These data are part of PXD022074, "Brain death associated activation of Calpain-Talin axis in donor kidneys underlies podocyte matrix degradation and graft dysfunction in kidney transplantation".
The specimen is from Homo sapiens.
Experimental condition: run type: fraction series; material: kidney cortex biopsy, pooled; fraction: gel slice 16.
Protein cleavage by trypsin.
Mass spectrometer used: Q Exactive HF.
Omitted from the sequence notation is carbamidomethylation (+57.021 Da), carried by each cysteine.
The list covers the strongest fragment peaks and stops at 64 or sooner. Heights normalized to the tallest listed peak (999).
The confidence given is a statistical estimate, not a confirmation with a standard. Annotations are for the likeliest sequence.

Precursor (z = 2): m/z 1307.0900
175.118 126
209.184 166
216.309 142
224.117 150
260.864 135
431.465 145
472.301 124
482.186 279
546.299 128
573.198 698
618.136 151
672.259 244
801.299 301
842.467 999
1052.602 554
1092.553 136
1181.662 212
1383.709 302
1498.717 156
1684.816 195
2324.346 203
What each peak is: [(842.47, "y7"), (573.20, "b5"), (1052.60, "y9"), (1383.71, "y12"), (801.30, "b7"), (672.26, "b6"), (1181.66, "y10"), (1684.82, "y14"), (1498.72, "y13"), (546.30, "y4"), (175.12, "y1")]
Likeliest peptide: (+26)-AADCEVEQWDSDEPIPAKELER
Estimated probability: 90%
Modifications: an acetaldehyde adduct on the N-terminus | Calculated mass: 2612.1701 Da | Precursor mass error: -1.8 ppm | Intensity explained: 71% | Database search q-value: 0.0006 | Taxon: Homo sapiens